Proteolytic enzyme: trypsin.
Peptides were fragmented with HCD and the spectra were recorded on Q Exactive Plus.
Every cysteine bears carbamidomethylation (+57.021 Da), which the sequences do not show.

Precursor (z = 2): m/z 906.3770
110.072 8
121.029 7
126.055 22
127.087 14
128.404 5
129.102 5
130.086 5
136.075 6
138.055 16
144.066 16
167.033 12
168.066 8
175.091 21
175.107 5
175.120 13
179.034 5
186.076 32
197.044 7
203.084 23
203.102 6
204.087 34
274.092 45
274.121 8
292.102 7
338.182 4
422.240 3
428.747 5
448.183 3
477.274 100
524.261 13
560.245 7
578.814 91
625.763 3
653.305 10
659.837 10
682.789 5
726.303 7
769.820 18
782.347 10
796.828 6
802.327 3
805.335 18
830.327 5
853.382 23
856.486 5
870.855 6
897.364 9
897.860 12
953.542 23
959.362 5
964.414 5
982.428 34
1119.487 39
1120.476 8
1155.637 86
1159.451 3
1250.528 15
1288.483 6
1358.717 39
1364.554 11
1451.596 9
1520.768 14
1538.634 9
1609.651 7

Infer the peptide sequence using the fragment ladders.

The precursor has m/z 906.3770 and charge 2+, which gives a neutral mass of 1810.739 Da.

From a start of water plus a proton (19.018), the y ions read from the C-terminal end:
y1 175.120: +156.102 = R
y2 338.182: +163.062 = Y
y3 524.261: +186.079 = W
y4 653.305: +129.044 = E
y5 782.347: +129.042 = E
y6 853.382: +71.035 = A
y7 982.428: +129.046 = E
y8 1119.487: +137.059 = H
y9 1250.528: +131.041 = M
y10 1364.554: +114.026 = N
y11 1451.596: +87.042 = S
y12 1538.634: +87.038 = S
From the final y ion to the whole peptide (MH+): 273.11 = a gap that fits C(+57.02) + L/I, or S + W (order open)

Series: b; read from: N-terminus; start: a proton (1.007):
b2 203.084: +202.077 = a gap that fits A + M, or D + S, or T + T (order open)
b3 274.121: +71.037 = A
b5 448.183: +174.062 = perhaps S + S
b? 830.327: +382.144 = a gap, left open
b? 959.362: +129.035 = E
b? 1159.451: +200.089 = a gap that fits A + E (order open)
b? 1288.483: +129.032 = E
Step from the final b ion to the whole peptide (MH+ - H2O): 505.25 = a gap, left open

Reading, N- to C-terminus: [gap 202.077]ASSNMHEAEEWYR (unresolved stretches are given as masses).

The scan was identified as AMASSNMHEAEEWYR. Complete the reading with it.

202.077 = AM (calculated 202.078)
Whole peptide: calculated 1810.740 Da, measured 1810.739.

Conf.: very high
Marked peaks:
- 175.12: y1+
- 338.18: y2+
- 524.26: y3+
- 653.31: y4+
- 782.35: y5+
- 853.38: y6+
- 982.43: y7+
- 1119.49: y8+
- 560.25: y8++
- 1250.53: y9+
- 625.76: y9++
- 1364.55: y10+
- 682.79: y10++
- 1451.60: y11+
- 726.30: y11++
- 1538.63: y12+
- 769.82: y12++
- 1609.65: y13+
- 805.34: y13++
- 870.86: y14++
- 203.08: b2+
- 274.12: b3+
- 448.18: b5+
- 830.33: b8+
- 959.36: b9+
- 1159.45: b11+
- 1288.48: b12+
- 964.41: y7-H2O+
- 796.83: y13-NH3++
- 175.09: a2+
- 802.33: a8+
- 897.36: precursor-H2O++
- 897.86: precursor-NH3++
- 110.07: Imm-H
- 136.08: Imm-Y